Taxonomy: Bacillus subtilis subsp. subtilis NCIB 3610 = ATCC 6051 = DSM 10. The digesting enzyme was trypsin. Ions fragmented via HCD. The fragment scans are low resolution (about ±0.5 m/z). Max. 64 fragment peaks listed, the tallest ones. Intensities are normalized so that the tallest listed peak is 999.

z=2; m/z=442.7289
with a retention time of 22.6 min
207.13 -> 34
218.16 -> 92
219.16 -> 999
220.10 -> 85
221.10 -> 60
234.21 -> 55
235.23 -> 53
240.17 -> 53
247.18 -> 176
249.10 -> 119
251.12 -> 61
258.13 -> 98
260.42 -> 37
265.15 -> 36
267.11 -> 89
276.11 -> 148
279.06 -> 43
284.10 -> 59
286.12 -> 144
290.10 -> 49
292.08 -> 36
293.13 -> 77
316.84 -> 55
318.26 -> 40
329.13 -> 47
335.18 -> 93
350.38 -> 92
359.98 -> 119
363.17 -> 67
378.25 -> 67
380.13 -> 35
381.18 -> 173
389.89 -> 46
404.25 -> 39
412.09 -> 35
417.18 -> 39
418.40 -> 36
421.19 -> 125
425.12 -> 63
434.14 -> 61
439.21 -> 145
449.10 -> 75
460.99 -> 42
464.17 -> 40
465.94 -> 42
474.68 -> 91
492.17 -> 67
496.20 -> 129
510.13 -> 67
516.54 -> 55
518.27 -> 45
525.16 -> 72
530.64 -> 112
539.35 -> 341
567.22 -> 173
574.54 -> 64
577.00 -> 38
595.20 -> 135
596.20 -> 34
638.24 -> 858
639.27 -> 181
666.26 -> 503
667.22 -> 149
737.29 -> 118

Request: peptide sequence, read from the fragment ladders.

For the precursor at m/z 442.7289 in charge state 2+, the neutral mass is 883.443 Da.

The y ladder begins at 19.018 (water plus a proton) and is read from the C-terminus:
y2 276.11: +257.09 = a gap (could be A + W, or C(+57.02) + P, or E + K/Q, or R + T, in either order)
y3 439.21: +163.10 = Y
y4 510.13: +70.92 = A
y5 567.22: +57.09 = G
y6 638.24: +71.02 = A
y7 737.29: +99.05 = V
The last y ion falls 147.16 short of MH+, which corresponds to F

b ions, from the N-terminus, starting at a proton (1.007):
b2 247.18: +246.17 = a gap (could be D + M, or F + V, or M(+15.99) + V, in either order)
b3 318.26: +71.08 = A

Partial sequence: FVAGAY[257.09].

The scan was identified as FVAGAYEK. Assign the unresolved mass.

257.09: EK, 257.138 by calculation
Total: 883.444 Da calculated, 883.443 Da from the precursor.

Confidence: near certain, 99%
Explained peaks: 219.16 is a2; 638.24 is y6; 639.27 is y6 M+1; 247.18 is b2; 567.22 is y5; 276.11 is y2; 439.21 is y3; 421.19 is y3-H2O; 737.29 is y7; 258.13 is y2-H2O; 510.13 is y4; 492.17 is y4-H2O; 290.10 is a3; 318.26 is b3